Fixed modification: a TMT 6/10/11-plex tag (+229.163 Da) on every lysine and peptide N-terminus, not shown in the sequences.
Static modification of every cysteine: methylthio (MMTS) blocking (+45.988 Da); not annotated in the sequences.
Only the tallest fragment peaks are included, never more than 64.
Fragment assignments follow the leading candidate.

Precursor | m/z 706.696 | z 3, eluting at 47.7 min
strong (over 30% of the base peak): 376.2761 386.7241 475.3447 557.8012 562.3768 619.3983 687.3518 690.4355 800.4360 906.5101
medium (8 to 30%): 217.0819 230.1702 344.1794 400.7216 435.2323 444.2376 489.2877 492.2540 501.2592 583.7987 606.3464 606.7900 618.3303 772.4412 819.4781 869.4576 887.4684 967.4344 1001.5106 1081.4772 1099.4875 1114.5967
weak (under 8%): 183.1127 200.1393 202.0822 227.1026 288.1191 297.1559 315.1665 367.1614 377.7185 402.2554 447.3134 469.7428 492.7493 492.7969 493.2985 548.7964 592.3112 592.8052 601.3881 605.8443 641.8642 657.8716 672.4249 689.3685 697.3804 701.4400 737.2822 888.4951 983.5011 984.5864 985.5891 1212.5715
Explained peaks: 376.2761: y1+ +K, 475.3447: y2+ +V, 562.3768: y3+ +S, 619.3983: y4+ +G, 690.4355: y5+ +A, 819.4781: y6+ +E, 906.5101: y7+ +S, 402.2554: b2+ +TA, 489.2877: b3+ +S, 618.3303: b4+ +E, 1099.4875: b8+, 1212.5715: b9+ +L, 601.3881: y4-H2O+, 672.4249: y5-H2O+, 888.4951: y7-H2O+, 687.3518: b5-H3PO4+, 800.4360: b6-H3PO4+, 887.4684: b7-H3PO4+, 967.4344: b7-H2O+, 1001.5106: b8-H3PO4+, 1081.4772: b8-H2O+, 1114.5967: b9-H3PO4+, 202.0822: SN internal, 217.0819: SE internal, 288.1191: ASE internal, 297.1559: ISN-H2O internal, 315.1665: ISN internal, 230.1702: whole tag
Peptide call: TASES[Phospho]ISNLSEAGSVK (firm, 99%)
Mods: phosphorylation on S5 | Molecular formula: C80[13C]8H151N20[15N]2O35P | Intensity explained: 66% | Backbone bonds with an ion: 11 of 15 | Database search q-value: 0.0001 | Protein match: CAP-Gly domain-containing linker protein 1 (Clip1, Q922J3) | Taxon: Mus musculus | Order not shown by the fragments: T1-A2, S5-N8

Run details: Taxonomy: Mus musculus. The enzyme used for digestion was trypsin. Spectrometer: Orbitrap Fusion Lumos.